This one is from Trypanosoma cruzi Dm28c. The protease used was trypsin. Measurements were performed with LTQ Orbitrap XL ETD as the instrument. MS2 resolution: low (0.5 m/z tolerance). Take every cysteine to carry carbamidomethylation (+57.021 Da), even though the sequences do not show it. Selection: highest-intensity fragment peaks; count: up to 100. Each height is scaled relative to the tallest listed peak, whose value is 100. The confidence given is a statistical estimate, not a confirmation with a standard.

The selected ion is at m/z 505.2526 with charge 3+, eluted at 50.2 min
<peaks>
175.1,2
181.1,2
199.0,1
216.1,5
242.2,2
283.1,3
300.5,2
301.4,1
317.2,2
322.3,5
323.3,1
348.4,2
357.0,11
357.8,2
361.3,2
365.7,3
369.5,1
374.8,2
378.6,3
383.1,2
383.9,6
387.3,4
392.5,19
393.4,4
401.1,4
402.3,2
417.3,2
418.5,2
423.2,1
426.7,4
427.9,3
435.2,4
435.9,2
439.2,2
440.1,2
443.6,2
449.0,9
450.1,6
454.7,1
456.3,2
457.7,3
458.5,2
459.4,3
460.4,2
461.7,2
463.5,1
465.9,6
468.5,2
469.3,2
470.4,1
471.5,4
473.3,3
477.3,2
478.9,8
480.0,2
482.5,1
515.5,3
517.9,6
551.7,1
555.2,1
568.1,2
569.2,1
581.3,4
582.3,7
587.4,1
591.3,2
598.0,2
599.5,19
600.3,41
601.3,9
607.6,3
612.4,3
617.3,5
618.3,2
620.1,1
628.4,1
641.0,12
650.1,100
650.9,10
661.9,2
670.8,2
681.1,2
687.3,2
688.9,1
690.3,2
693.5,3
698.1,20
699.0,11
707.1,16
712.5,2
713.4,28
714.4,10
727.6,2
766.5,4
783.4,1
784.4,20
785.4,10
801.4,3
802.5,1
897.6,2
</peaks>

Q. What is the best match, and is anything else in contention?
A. TNTYHIAIDYFR
Assignment confidence: 0.99

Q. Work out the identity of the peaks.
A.
322.3  y2
600.3  y4
713.4  y5
784.4  y6
897.6  y7
517.9  y8²⁺
599.5  y9²⁺
650.1  y10²⁺
707.1  y11²⁺
216.1  b2
617.3  b5
365.7  b6²⁺
801.4  b7
582.3  y4-H2O
641.0  y10-H2O²⁺
392.5  b7-H2O²⁺ or y6²⁺
449.0  b8-H2O²⁺ or y7²⁺
601.3  y4+i
618.3  b5+i
714.4  y5+i
785.4  y6+i
802.5  b7+i

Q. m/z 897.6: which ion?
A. That's y7 at m/z 897.6, in other words the last 7 residues (IAIDYFR), charge 1+.

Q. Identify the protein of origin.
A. NTF2 domain-containing protein (C3747_271g40, A0A2V2VFX3), residues 121 to 132 (not unique: other genes encoding it, 3).

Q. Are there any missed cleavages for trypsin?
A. Count: 0.

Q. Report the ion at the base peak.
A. The signal at m/z 650.1 corresponds to y10²⁺, namely the last 10 residues (TYHIAIDYFR), charge 2+.